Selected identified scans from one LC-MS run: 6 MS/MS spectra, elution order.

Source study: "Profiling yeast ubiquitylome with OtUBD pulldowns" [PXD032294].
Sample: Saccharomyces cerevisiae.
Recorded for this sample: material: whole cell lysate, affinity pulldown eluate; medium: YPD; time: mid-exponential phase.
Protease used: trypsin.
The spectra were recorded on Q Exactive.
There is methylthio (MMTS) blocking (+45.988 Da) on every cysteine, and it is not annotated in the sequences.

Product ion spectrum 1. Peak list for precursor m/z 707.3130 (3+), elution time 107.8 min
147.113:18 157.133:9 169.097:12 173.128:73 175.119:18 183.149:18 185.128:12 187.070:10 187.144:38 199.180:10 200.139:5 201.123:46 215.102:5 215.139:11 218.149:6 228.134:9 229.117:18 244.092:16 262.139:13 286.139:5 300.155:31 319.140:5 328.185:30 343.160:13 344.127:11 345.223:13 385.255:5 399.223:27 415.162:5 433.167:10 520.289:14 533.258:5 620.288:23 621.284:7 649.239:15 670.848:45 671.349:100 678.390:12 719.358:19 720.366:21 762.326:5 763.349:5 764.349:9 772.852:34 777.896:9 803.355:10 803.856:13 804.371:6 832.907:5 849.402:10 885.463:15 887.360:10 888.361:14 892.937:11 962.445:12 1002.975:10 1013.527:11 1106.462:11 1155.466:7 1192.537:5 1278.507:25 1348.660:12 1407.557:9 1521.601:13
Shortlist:
1. SLIDAVNEGDSEQLSEHCK - 99%
Peak labels:
173.128 → a2
201.123 → b2
300.155 → int(IDA)
399.223 → int(IDAV)
1278.507 → y11
147.113 → y1
649.239 → y5
1521.601 → y13
343.160 → int(VNE)
1106.462 → y9
433.167 → y3
1407.557 → y12
762.326 → y6
286.139 → int(DAV)

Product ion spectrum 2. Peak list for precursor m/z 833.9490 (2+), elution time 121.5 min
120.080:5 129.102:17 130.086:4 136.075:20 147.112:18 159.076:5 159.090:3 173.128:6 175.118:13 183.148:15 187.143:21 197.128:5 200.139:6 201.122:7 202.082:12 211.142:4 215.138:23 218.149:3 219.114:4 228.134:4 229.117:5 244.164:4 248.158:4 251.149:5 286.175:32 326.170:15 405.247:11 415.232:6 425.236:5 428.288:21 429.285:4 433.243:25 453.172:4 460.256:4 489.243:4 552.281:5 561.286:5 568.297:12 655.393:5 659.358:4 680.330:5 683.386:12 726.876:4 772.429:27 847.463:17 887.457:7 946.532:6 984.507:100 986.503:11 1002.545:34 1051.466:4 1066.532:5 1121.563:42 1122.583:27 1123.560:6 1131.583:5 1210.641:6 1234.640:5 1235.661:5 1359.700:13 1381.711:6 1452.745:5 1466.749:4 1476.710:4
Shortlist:
1. TIAFIHPDLGIGGAER - 99%
Peak labels:
984.507 → y10
1121.563 → y11
286.175 → b3
772.429 → y8
433.243 → b4
215.138 → b2
187.143 → a2
326.170 → int(PDL)
175.118 → y1
683.386 → b6
405.247 → a4
887.457 → y9
201.122 → int(DL-CO)
415.232 → b4-H2O
1381.711 → y13
1452.745 → y14
120.080 → F immonium
1234.640 → y12
229.117 → int(DL)
561.286 → y11++
251.149 → int(IH)
552.281 → y11-H2O++
1235.661 → b12
655.393 → a6
197.128 → b2-H2O
228.134 → int(GIG)
726.876 → y14++
489.243 → y5

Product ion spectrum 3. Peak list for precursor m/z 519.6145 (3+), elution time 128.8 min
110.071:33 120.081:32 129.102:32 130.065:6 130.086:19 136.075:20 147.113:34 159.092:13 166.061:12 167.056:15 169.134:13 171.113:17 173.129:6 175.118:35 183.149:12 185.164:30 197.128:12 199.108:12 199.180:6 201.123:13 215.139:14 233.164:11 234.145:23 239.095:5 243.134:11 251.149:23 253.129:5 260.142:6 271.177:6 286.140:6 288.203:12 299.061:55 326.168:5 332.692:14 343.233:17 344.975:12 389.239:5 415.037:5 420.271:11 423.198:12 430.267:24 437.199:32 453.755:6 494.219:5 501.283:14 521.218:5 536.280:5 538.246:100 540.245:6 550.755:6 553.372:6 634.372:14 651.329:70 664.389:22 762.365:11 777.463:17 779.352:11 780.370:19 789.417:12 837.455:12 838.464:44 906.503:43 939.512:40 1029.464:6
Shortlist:
1. KLHLGDLEITCIR - 99%
Peak labels:
538.246 → y4
651.329 → y5
906.503 → b8
175.118 → y1
110.071 → H immonium
437.199 → y3
780.370 → y6
777.463 → b7
332.692 → b6++
501.283 → b9-H2O++
423.198 → int(HLGD)
288.203 → y2
762.365 → y6-H2O
286.140 → int(LGD)
271.177 → y2-NH3
453.755 → b8++
521.218 → y4-NH3
389.239 → b7++
326.168 → y5++

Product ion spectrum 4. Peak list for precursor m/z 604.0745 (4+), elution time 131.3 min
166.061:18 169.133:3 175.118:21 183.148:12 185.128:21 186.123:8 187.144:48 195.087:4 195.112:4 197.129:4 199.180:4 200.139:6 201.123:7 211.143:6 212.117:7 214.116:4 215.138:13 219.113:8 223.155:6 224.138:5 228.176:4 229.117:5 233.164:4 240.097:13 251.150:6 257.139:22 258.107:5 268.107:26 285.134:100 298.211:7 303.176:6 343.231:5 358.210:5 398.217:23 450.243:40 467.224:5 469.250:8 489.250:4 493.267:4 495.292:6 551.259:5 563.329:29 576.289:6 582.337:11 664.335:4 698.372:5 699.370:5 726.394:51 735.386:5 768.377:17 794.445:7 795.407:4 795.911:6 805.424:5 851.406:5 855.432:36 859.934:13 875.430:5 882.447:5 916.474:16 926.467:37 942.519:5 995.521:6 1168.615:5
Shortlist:
1. FHLAILEGHNINKAEYLFQR - 99%
Peak labels:
285.134 → b2
726.394 → y5
450.243 → y3
926.467 → y7
855.432 → y6
563.329 → y4
398.217 → b3
257.139 → a2
175.118 → y1
185.128 → int(LA)
916.474 → y15++
859.934 → y14++
582.337 → b5
469.250 → b4
298.211 → int(LAI)
223.155 → int(HL-CO)
576.289 → y9-NH3++
200.139 → int(KA)
795.911 → y13++ isotope
251.150 → int(HL)
303.176 → y2
698.372 → y11++
1168.615 → y9
851.406 → y14-NH3++
795.407 → y13++
195.087 → int(GH)

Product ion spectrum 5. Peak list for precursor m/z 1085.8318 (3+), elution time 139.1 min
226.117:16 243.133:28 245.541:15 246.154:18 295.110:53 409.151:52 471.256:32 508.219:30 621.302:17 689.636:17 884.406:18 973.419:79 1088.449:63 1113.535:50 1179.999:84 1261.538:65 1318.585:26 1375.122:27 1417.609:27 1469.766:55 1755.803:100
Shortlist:
1. M[Oxidation]FNVLLYPEEEEEEEDVIRGGEQEEAR - 90%
Peak labels:
1179.999 → y20++
1261.538 → y21++
295.110 → b2
409.151 → b3
508.219 → b4
246.154 → y2
621.302 → b5

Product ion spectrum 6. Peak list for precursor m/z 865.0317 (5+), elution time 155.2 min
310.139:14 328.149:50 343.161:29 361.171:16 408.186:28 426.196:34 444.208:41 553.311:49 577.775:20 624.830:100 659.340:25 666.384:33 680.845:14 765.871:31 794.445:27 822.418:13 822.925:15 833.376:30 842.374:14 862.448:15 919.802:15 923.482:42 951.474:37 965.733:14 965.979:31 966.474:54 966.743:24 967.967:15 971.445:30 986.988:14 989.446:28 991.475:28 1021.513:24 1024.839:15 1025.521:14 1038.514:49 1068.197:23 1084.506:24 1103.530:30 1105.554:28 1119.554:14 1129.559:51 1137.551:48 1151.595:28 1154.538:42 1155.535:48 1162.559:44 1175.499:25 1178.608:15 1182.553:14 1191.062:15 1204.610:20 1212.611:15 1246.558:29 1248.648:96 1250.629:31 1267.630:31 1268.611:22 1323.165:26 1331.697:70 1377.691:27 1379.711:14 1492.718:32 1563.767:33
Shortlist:
1. TTSATPETFALESDLLLEKPHFESIADEPLDEQIYSKR - 90%
Peak labels:
624.830 → y10++
1248.648 → y10
328.149 → int(TPE)
1038.514 → y8
553.311 → y4
1137.551 → y19++
923.482 → y7
444.208 → b5-H2O
1563.767 → y13
666.384 → y5
1492.718 → y12
343.161 → b4-H2O
1105.554 → y28+++
1151.595 → y9
989.446 → b10-H2O
794.445 → y6
1377.691 → y11
1323.165 → b24++
659.340 → int(PETFAL)
361.171 → b4
919.802 → y23+++
1024.839 → y26+++
680.845 → y11-NH3++
310.139 → int(TPE-H2O)